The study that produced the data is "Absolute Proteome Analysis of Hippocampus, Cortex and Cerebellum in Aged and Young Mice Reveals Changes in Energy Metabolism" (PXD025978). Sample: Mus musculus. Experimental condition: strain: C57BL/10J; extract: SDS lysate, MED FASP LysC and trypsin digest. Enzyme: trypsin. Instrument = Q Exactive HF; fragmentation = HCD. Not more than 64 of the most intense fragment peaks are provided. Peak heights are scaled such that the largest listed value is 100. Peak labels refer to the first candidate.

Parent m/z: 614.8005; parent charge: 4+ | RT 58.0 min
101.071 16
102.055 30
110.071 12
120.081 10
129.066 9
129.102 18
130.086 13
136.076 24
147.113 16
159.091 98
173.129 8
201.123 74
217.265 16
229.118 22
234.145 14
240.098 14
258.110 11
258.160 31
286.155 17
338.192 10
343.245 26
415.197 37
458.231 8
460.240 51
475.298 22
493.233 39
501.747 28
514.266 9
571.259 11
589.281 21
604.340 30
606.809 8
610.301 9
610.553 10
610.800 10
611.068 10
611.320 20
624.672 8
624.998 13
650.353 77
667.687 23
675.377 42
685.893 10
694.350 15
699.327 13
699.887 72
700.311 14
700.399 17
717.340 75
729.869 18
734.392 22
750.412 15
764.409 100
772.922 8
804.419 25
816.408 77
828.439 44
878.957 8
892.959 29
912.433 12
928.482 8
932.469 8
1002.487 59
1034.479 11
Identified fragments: immonium E = 102.055, immonium Y = 136.076, b13^2+ = 729.869, y1-H2O = 129.102, y1 = 147.113, b12^2+ = 694.350, y12-NH3^2+ = 700.311, y1-NH3 = 130.086, b16^2+ = 912.433, immonium H = 110.071, immonium F = 120.081, precursor-NH3^4+ = 610.553, precursor-NH3^4+ iso1 = 610.800, precursor-H2O^4+ = 610.301
Top candidate: LLDRAEGREAFEAYSDHTTFK [low]
Neutral mass: 2455.173 Da